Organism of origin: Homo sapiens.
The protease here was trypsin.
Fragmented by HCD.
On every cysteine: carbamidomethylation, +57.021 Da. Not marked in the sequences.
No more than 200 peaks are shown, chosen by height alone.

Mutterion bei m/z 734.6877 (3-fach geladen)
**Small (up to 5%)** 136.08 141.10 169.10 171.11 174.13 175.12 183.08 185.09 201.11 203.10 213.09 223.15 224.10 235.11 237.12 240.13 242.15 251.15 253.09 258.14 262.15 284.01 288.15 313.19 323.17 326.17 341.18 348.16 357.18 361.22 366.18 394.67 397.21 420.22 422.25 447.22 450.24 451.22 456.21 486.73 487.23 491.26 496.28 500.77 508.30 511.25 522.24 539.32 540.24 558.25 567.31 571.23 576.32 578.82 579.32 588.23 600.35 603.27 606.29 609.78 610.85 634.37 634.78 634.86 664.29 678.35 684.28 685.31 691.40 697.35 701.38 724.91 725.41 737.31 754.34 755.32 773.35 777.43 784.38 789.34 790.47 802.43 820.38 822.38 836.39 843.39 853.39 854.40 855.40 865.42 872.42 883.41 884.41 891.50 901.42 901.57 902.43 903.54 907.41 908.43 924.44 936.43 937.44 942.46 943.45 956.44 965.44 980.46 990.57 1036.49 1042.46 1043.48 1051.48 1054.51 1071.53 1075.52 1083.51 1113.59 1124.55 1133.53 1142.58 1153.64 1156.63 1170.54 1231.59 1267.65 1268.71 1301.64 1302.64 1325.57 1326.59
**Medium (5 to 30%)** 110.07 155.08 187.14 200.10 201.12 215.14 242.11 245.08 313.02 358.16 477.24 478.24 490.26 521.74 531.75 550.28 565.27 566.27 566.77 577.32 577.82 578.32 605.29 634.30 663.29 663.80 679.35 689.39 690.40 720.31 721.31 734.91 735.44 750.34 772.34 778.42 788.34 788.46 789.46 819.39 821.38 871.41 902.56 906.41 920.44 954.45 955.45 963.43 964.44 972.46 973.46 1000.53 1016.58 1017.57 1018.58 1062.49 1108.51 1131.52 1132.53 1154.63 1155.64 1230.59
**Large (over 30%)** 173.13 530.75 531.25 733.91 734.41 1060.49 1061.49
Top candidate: SISSSNPDLAVAPGSVDDEVSR, 99%
Calculated monoisotopic mass: 2201.0448 Da
Precursor error: -1.6 ppm
Matched intensity: 48%
Protein: Dedicator of cytokinesis protein 6 (DOCK6, Q96HP0)
Residues: 880-901
Species: Homo sapiens
Residues whose order the peaks leave open: S1-I2, S4-D8
Fragment ions: 1060.49 [y10], 530.75 [y10^2], 1061.49 [y10 iso1], 173.13 [a2], 531.25 [y10^2 iso1], 963.43 [y9], 720.31 [y6], 1131.52 [y11], 566.27 [y11^2], 201.12 [b2], 605.29 [y5], 1062.49 [y10 iso2], 906.41 [y8], 972.46 [b10], 490.26 [y4], 1132.53 [y11 iso1], 964.44 [y9 iso1], 954.45 [b10-18], 819.39 [y7], 1230.59 [y12], 245.08 [int DE], 531.75 [y10^2 iso2], 721.31 [y6 iso1], 155.08 [int PG], 955.45 [b10-18 iso1], 973.46 [b10 iso1], 521.74 [y10-18^2], 566.77 [y11^2 iso1], 788.34 [b8], 242.11 [int PGS], 397.21 [int PDLA], 907.41 [y8 iso1], 496.28 [int PDLAV], 522.24 [y10-18^2 iso1], 213.09 [int PD], 175.12 [y1], 1301.64 [y13], 1231.59 [y12 iso1], 456.21 [int PGSVD], 901.42 [b9], 326.17 [int PDL], 606.29 [y5 iso1], 361.22 [y3], 237.12 [y4-17^2], 1071.53 [b11], 262.15 [y2], 558.25 [b6-18], 224.10 [int PGS-18], 883.41 [b9-18], 1133.53 [y11 iso2], 820.38 [y7 iso1], 965.44 [y9 iso2], 341.18 [int PGSV], 185.09 [int PD-28], 884.41 [b9-18 iso1], 141.10 [int AP-28], 171.11 [int AV], 288.15 [b3], 174.13 [a2 iso1], 242.15 [int AVA], 789.34 [b8 iso1], 571.23 [int PGSVDD], 1124.55 [b12-18], 956.44 [b10-18 iso2], 169.10 [int AP], 902.43 [b9 iso1], 357.18 [b4-18], 1302.64 [y13 iso1]